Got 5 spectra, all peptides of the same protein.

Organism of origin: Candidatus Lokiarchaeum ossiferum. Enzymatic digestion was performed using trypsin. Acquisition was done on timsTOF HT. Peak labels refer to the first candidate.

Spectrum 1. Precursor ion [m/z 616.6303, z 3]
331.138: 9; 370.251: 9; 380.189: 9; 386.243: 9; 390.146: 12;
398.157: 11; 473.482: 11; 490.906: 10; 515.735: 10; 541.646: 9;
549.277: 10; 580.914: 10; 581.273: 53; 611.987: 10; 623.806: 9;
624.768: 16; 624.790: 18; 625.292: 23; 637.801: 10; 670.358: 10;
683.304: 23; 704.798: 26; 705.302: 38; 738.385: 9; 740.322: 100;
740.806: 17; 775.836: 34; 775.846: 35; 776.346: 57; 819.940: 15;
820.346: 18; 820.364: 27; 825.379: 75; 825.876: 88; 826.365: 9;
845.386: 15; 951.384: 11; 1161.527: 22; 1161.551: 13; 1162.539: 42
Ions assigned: [(390.146, "int(AAC(cam)S)"), (581.273, "y9++"), (624.790, "y10++"), (625.292, "y10++ isotope"), (683.304, "y5"), (704.798, "y11++"), (705.302, "y11++ isotope"), (740.322, "y12++"), (775.836, "y13++"), (820.364, "y6"), (825.379, "y14++"), (825.876, "y14++ isotope"), (951.384, "y7"), (1161.527, "y9")]
Rank 1: VVVAAC(cam)SPLMHEDTYR (very high, 99%)

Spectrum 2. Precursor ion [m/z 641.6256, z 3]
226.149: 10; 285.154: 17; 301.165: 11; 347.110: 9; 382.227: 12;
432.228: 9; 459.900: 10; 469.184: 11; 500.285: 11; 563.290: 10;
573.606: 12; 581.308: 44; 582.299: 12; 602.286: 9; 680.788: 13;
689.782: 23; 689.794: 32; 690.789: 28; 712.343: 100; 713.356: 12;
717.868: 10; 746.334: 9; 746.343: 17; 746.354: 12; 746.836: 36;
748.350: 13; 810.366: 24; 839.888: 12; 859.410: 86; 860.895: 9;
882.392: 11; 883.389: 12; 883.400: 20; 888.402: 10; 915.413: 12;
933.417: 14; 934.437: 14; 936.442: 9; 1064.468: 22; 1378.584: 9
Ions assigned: [(285.154, "int(GVQ)"), (432.228, "b4"), (469.184, "int(MEAH)"), (563.290, "y5-H2O"), (581.308, "y5"), (680.788, "y12-H2O++"), (689.794, "y12++"), (712.343, "y6"), (746.334, "y13++"), (810.366, "y14++"), (859.410, "y7"), (888.402, "y16++"), (915.413, "b9-H2O"), (933.417, "b9"), (1064.468, "b10"), (1378.584, "y12")]
Rank 1: FGVQLTDDGMFMEAHPK (very high, 99%)

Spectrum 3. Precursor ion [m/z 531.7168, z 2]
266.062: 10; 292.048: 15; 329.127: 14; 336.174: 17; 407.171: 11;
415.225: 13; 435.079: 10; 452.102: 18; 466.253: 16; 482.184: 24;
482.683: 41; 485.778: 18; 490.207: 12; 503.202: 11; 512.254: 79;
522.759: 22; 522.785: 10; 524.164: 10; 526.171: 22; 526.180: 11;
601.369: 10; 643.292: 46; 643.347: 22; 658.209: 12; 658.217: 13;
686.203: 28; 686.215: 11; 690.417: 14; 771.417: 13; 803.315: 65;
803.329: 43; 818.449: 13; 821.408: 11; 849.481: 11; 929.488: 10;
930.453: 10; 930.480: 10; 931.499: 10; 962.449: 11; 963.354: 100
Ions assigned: [(482.184, "y7++"), (512.254, "y4"), (526.180, "int(C(cam)MYA)"), (643.292, "y5"), (803.329, "y6"), (963.354, "y7")]
Rank 1: VC(cam)C(cam)MYAMK (very high, 99%)

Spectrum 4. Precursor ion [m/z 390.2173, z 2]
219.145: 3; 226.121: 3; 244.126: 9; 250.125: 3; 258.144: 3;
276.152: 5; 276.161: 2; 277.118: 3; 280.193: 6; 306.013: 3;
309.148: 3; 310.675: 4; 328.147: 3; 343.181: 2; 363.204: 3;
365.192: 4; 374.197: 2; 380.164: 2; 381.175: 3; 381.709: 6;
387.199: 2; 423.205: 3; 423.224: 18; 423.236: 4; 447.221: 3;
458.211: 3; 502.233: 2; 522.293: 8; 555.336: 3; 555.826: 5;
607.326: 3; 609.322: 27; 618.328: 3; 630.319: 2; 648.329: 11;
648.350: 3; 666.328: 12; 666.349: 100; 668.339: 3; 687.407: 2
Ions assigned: [(258.144, "b3"), (276.152, "y2"), (277.118, "int(FE)"), (381.709, "p-NH3++"), (423.224, "y3"), (522.293, "y4"), (609.322, "y5"), (648.329, "y6-H2O"), (666.349, "y6")]
Rank 1: IGSVFEK (very high, 99%)

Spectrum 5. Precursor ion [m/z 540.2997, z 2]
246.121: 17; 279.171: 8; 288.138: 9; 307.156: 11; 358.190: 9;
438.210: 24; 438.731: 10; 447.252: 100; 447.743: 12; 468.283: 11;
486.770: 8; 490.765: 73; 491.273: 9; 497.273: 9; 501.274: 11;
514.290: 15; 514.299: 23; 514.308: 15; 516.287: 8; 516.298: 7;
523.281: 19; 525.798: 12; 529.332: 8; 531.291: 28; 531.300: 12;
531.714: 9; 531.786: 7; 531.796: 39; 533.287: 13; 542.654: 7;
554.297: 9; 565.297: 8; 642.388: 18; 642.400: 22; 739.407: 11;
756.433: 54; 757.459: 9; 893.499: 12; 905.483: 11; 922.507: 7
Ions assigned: [(438.210, "b4"), (438.731, "y7-NH3++"), (447.252, "y7++"), (468.283, "int(KPLE)"), (490.765, "y8++"), (497.273, "y4-NH3"), (514.299, "y4"), (531.300, "p-H2O++"), (531.786, "p-NH3++"), (642.388, "y5"), (739.407, "y6-NH3"), (756.433, "y6"), (893.499, "y7"), (905.483, "b8")]
Rank 1: VSHNKPLER (very high, 99%)

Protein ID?
CoB--CoM heterodisulfide reductase iron-sulfur subunit A (NEF87_002030, A0ABY6HQG4).

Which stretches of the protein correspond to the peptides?
VVVAACSPLMHEDTYR (69-84), VSHNKPLER (132-140), VCCMYAMK (405-412), IGSVFEK (460-466), FGVQLTDDGMFMEAHPK (510-526).

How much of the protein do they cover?
That is 57 of 661 residues, so 9%.